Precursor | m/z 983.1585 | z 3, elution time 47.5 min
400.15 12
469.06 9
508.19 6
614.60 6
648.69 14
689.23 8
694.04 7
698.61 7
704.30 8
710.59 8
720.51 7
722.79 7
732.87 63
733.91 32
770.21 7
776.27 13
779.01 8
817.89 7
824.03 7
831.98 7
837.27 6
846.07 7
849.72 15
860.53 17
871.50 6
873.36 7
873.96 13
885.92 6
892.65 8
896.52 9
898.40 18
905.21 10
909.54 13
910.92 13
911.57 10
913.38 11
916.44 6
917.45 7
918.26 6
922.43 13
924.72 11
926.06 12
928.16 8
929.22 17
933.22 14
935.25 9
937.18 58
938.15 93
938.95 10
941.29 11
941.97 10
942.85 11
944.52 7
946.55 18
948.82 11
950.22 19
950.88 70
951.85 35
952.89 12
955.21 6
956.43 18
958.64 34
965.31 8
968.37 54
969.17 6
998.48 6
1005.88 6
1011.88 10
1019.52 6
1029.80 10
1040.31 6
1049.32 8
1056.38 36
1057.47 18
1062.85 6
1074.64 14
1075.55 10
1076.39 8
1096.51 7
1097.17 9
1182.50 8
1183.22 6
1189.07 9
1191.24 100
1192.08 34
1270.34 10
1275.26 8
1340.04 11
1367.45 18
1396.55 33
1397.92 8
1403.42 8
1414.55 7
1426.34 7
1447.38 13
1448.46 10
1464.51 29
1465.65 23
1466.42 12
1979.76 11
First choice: RKDS[Phospho]PPLVTPPQSPPSSQPPAMTQAPR
Estimated confidence: 55%
Neutral mass: 2946.454 Da
Fragment annotation: {"b3": 400.15, "b4-H3PO4": 469.06, "b12++": 698.61, "y14++": 732.87, "y15++ or b7-H3PO4": 776.27, "y8": 871.50, "b16-H2O++": 873.96, "b25+++ or b26-H3PO4+++": 892.65, "b17-H2O++": 917.45, "y18++": 937.18, "b18-H3PO4++": 941.29, "precursor-H3PO4+++": 950.88, "b8-H2O": 955.21, "y9": 968.37, "y9 isotope": 969.17, "b9-H2O": 1056.38, "b9-H2O isotope": 1057.47, "y10": 1096.51, "b22++": 1189.07, "y23++": 1191.24, "y12": 1270.34, "y13": 1367.45, "b12": 1396.55, "y14": 1464.51, "y14 isotope": 1465.65, "b18": 1979.76}

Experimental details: Enzymatic digestion was performed using trypsin. Acquired with CID fragmentation. Low-resolution MS/MS; allow 0.5 m/z on fragment masses.